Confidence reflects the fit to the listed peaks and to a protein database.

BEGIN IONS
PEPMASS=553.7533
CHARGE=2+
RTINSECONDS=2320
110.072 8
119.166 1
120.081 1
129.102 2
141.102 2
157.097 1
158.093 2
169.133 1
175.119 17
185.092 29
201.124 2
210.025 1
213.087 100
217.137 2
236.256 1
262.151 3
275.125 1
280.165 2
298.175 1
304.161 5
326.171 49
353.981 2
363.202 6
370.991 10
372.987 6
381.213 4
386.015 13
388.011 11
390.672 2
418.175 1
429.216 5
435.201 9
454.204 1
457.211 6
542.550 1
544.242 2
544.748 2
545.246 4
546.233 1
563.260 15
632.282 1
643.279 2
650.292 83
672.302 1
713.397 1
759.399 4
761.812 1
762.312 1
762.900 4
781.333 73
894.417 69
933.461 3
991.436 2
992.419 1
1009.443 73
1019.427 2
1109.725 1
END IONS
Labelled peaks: 158.093 (y1-NH3) | 175.119 (y1) | 185.092 (a2) | 213.087 (b2) | 298.175 (a3) | 304.161 (y2) | 326.171 (b3) | 418.175 (y3-NH3) | 429.216 (a4) | 435.201 (y3) | 457.211 (b4) | 544.242 (b5) | 544.748 (parent-H2O^2) | 545.246 (y4-H2O) | 546.233 (y4-NH3) | 563.260 (y4) | 632.282 (y5-H2O) | 650.292 (y5) | 672.302 (b6) | 781.333 (y6) | 894.417 (y7) | 991.436 (y8-H2O) | 992.419 (y8-NH3) | 1009.443 (y8)
Candidates:
- PDLMSQMER | 99%
Mods: none; Monoisotopic mass: 1105.4896 Da; Error: +2.2 ppm; Intensity explained: 84%; Backbone bonds with an ion: 8 of 8

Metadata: The biological material was derived from Homo sapiens. Sample details: strain: U2OS; material: cells; extract: SUMO-modified peptides enriched; method: Q Exactive HF, fractionated; fraction: fraction 2. Proteolysis was carried out with trypsin. Fragmentation used: HCD.